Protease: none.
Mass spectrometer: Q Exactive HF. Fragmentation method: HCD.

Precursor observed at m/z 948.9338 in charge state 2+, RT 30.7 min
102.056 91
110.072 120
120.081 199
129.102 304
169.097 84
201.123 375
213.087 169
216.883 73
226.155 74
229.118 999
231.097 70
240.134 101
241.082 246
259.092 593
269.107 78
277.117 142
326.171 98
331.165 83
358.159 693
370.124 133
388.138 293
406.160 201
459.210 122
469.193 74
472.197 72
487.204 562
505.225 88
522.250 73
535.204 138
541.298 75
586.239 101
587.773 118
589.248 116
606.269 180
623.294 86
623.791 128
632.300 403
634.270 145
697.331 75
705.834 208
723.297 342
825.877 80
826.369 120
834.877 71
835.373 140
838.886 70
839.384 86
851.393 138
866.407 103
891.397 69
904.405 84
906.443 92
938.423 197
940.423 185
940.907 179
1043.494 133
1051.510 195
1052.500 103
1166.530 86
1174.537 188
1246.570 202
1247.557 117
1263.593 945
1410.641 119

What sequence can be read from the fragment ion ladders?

The neutral mass calculated from the precursor m/z 948.9338 and charge 2+ is 1895.853 Da.

From a start of water plus a proton (19.018), the y ions read from the C-terminal end:
y(n) 472.197: +453.179 = residues not identified by this step
y(n) 586.239: +114.042 = N
y(n) 723.297: +137.058 = H
y(n) 851.393: +128.096 = K
y(n) 938.423: +87.030 = S
y(n) 1051.510: +113.087 = L/I
y(n) 1166.530: +115.020 = D
y(n) 1263.593: +97.063 = P
Spacing between the final y ion and MH+: 633.27 = residues not identified by this step

Reading the b ions from the N-terminus, with a proton (1.007) as the start:
b2 229.118: +228.111 = a gap that fits D + L/I, or E + V, or M + P (order open)
b3 358.159: +129.041 = E
b4 487.204: +129.045 = E
b5 634.270: +147.066 = F

From these steps alone: (228.111 Da)EEFPDLSKHN(453.179 Da). L = Leu or Ile.

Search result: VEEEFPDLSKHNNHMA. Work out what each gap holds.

The gap of 228.111 is VE, calculated 228.111.
The gap of 453.179 is NHMA, calculated 453.179.
Peptide mass: 1895.847 Da (calculated).

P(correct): 0.99
Peak identities: 229.118: b2, 1263.593: y11, 358.159: b3, 259.092: internal EE, 487.204: b4, 632.300: y11 2+, 201.123: a2, 723.297: y6, 388.138: internal EEE, 241.082: internal EE-H2O, 705.834: y12 2+, 1246.570: y11-NH3, 406.160: internal EEF, 120.081: imm F, 938.423: y8, 1051.510: y9, 940.423: precursor-NH3 2+, 213.087: internal PD, 634.270: b5, 277.117: internal EF, 835.373: y14 2+ isotope, 535.204: internal EEEF, 851.393: y7, 370.124: internal EEE-H2O, 623.791: y11-NH3 2+, 459.210: a4, 110.072: imm H, 826.369: y14-NH3 2+, 1410.641: y12, 586.239: y5, 326.171: internal PDL, 102.056: imm E, 623.294: y11-H2O 2+, 839.384: b14 2+ isotope, 1166.530: y10, 904.405: b15 2+, 825.877: y14-H2O 2+, 269.107: internal HM, 541.298: internal PDLSK, 469.193: b4-H2O, 472.197: y4, 834.877: y14 2+, 838.886: b14 2+, 231.097: internal EE-CO